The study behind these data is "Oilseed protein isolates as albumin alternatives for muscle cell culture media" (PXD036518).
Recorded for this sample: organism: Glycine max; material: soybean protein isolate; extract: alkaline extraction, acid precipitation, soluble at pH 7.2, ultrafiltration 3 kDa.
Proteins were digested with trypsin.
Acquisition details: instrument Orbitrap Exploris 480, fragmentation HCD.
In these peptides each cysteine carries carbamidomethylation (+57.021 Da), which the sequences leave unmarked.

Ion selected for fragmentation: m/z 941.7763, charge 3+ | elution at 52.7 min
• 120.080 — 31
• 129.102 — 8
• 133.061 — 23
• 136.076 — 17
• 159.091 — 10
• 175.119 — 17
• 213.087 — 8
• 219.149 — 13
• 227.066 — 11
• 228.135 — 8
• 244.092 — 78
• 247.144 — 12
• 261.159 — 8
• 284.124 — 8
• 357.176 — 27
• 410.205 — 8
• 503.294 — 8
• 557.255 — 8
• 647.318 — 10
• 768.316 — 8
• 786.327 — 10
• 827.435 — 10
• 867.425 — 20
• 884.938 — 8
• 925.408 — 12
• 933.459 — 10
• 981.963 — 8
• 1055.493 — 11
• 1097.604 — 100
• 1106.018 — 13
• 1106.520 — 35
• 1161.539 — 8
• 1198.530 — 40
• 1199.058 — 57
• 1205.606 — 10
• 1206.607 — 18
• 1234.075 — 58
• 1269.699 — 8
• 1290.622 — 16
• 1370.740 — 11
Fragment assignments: 120.080 imm(F), 175.119 y1, 227.066 b2-NH3, 244.092 b2, 357.176 b3, 410.205 b4-H2O, 867.425 y15++, 981.963 y17++, 1055.493 y18++, 1106.018 y19++, 1161.539 y20-NH3++, 1234.075 y22++, 1290.622 y23++
Top hit: DQIAGQTFNDVGRFDEEEGVVNVER
Chance of being right: 0.90
Calculated monoisotopic mass: 2822.3107 Da
Matched intensity: 39%
Cleavages seen: 7 of 24
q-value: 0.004